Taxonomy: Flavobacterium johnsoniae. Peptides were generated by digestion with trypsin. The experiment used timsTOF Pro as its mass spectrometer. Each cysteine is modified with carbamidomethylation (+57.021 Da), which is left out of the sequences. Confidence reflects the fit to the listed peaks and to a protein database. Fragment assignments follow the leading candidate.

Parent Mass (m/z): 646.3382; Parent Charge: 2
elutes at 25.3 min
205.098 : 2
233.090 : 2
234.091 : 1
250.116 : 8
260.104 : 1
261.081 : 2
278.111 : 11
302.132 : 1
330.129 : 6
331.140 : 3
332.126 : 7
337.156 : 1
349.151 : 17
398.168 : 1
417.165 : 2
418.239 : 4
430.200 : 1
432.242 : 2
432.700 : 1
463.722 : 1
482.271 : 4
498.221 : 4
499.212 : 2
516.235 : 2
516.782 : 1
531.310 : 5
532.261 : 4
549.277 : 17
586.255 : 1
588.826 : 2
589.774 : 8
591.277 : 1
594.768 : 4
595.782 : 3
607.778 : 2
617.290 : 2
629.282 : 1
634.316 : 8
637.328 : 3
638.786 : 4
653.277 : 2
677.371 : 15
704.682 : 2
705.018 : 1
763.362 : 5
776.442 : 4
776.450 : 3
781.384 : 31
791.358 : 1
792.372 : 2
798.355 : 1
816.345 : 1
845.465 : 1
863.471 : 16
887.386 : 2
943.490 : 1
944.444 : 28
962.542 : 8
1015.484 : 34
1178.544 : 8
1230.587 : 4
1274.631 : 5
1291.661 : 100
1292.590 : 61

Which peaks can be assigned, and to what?
ion	m/z
y5	549.277
y6	677.371
y7	776.442
y8	863.471
y8^2	432.242
y9	962.542
y10^2	531.310
y11^2	588.826
b3	330.129
b5	516.235
y5-NH3	532.261
y8-H2O	845.465
b5-H2O	498.221
a3	302.132
parent-H2O^2	637.328
parent	1291.661

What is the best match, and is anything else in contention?
DDVVSVKPGYGR
Assignment confidence: 99%
Runners-up: none
Likely co-fragmented peptide: NYAYFTDRDK [z=2] - b3 349.151, y3 418.239, y5 634.316, y6 781.384, y7 944.444, y8 1015.484, y9 1178.544